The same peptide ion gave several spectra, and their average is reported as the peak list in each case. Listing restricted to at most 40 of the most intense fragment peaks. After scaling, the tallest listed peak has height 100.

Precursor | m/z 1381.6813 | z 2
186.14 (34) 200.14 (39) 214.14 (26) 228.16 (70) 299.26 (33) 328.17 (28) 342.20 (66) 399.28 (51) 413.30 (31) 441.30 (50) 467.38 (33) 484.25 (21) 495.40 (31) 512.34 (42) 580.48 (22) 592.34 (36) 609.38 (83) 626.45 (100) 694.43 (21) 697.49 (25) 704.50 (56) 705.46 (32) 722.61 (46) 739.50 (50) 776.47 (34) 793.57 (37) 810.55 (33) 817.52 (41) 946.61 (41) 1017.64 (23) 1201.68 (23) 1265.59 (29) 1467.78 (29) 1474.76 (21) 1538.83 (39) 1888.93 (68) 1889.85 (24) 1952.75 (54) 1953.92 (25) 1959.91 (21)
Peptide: NINVNAIAPGFIASDM[Oxidation]TAELGEELEK
Reliability: 99%
Also possible: none
Calculated monoisotopic mass: 2761.3480 Da
Residues the ladder does not order: N1-I2, N5-A6, P9-I12, S14-D15, M16-T17, G21-K26
Fragment assignments: 200.14 = a2, 228.16 = b2, 342.20 = b3, 413.30 = a4, 441.30 = b4, 609.38 = b6-NH3, 626.45 = b6, 704.50 = y6, 705.46 = y6 isotope, 722.61 = b7-NH3, 739.50 = b7, 793.57 = b8-NH3, 810.55 = b8, 817.52 = y7, 946.61 = y8, 1017.64 = y9, 1265.59 = y11, 1467.78 = y13, 1538.83 = y14, 1952.75 = y18, 1953.92 = y18 isotope

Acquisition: The material is from Zea mays. The peptide ions were fragmented by HCD. The fragment scans are low resolution (about ±0.5 m/z).